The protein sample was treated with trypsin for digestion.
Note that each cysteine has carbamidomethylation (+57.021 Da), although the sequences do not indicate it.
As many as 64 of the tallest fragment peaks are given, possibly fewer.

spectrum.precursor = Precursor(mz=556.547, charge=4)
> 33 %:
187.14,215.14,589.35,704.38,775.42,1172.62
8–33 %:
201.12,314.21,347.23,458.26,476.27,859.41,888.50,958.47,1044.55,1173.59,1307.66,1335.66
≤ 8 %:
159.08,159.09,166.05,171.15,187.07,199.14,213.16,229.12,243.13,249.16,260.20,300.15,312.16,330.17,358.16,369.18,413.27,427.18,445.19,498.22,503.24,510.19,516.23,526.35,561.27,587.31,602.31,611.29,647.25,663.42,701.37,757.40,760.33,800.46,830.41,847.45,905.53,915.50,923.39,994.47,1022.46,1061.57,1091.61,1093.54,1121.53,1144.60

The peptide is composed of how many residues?
A total of 19 residues.

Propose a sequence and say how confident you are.
TLVVIHHDEQYLADIESLK
Assignment confidence: very high

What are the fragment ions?
m/z 159.08: internal-AD-CO
m/z 171.15: internal-VV-CO
m/z 187.07: internal-AD
m/z 187.14: a_2
m/z 199.14: internal-VV
m/z 201.12: internal-SL
m/z 213.16: internal-LV
m/z 215.14: b_2
m/z 229.12: internal-DI
m/z 243.13: internal-IE
m/z 260.20: y_2
m/z 300.15: internal-LAD
m/z 312.16: internal-IES-H2O
m/z 314.21: b_3
m/z 330.17: internal-IES
m/z 347.23: y_3
m/z 358.16: internal-DIE
m/z 413.27: b_4
m/z 445.19: internal-DIES
m/z 458.26: b_8^2
m/z 476.27: y_4
m/z 503.24: internal-IHHD
m/z 510.19: internal-HDEQ
m/z 589.35: y_5
m/z 663.42: b_6
m/z 704.38: y_6
m/z 757.40: y_7-H2O
m/z 775.42: y_7
m/z 888.50: y_8
m/z 915.50: b_8
m/z 1044.55: b_9
m/z 1061.57: y_18^2
m/z 1335.66: b_11

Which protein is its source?
Isoleucine--tRNA ligase, cytoplasmic (SMACR_07812, A0A8S8ZH26), residues 846 to 864.

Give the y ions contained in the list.
y2, y3, y4, y5, y6, y7, y8 and y18.

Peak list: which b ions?
b2, b3, b4, b6, b8, b9 and b11.